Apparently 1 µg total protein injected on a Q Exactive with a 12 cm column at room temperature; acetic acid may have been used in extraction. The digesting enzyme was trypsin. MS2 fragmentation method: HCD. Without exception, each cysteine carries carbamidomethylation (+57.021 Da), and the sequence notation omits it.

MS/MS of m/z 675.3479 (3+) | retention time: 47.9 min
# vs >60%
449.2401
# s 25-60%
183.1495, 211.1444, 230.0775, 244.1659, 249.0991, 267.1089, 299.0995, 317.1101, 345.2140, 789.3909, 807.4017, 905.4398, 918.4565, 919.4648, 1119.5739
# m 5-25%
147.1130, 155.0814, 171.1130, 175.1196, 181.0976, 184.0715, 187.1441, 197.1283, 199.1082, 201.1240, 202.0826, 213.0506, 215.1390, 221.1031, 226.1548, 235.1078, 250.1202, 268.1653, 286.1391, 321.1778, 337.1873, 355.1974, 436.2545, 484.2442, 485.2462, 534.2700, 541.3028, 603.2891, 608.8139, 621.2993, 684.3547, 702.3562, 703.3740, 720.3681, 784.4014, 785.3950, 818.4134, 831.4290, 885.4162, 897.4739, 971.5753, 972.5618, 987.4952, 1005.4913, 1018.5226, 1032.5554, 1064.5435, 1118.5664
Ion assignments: y1 +K 147.1130, y2 +P 244.1659, y3 +T 345.2140, y6 +NML 703.3740, y7 +D 818.4134, y8 +S 905.4398, y9 +L 1018.5226, y10 +T 1119.5739, y11^2 +P 608.8139, b2 +EH 267.1089, b5 +PGL 534.2700, b6 +S 621.2993, b7 +V 720.3681, b8 +S 807.4017, b10 +PT 1005.4913, y2-H2O 226.1548, b2-H2O 249.0991, b6-H2O 603.2891, b7-H2O 702.3562, b8-H2O 789.3909, b10-H2O 987.4952, internal PGL 268.1653, internal SPT 286.1391, internal SDN-H2O 299.0995, internal SDN 317.1101, internal PGLS 355.1974
Interpretation: EHPGLSVSPTLSDNMLTPK isolated at M+1
Confidence: 90%
Calculated monoisotopic mass: 2022.0092 Da
Intensity explained: 45%
Bond coverage: 13 of 18
Precursor neutral mass: 2023.022 Da (M+1 peak)